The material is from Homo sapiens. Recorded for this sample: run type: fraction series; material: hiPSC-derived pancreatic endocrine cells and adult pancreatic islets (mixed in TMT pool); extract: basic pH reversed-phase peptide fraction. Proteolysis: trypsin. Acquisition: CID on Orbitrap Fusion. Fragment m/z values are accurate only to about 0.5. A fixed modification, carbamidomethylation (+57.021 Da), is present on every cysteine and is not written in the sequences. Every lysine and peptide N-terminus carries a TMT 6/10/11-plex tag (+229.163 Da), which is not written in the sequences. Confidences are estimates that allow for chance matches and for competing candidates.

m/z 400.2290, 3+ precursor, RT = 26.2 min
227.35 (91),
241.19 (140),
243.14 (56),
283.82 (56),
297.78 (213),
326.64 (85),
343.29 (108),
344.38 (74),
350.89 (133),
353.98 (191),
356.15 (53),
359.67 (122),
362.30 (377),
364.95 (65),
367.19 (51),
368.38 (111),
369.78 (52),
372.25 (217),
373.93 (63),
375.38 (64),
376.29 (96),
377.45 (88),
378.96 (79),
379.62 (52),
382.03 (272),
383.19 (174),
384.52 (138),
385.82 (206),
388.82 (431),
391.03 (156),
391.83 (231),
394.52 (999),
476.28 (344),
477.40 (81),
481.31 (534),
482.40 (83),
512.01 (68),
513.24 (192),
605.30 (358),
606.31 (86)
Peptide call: NHLETLSR, 95%
Share of listed intensity explained: 51% | Cleavages seen: 5 of 7 | Protein match: M-phase phosphoprotein 8 (MPHOSPH8, Q99549) | Residues: 721-728 | Species: Homo sapiens | Order not fixed by the main ion series: N1-H2, L6-S7
Assignments: 241.19 b2++, 297.78 b3++, 359.67 y6++, 362.30 b4++, 375.38 y3, 394.52 precursor-H2O+++, 476.28 y4, 477.40 y4 isotope, 481.31 b2, 482.40 b2 isotope, 513.24 b7++, 605.30 y5, 606.31 y5 isotope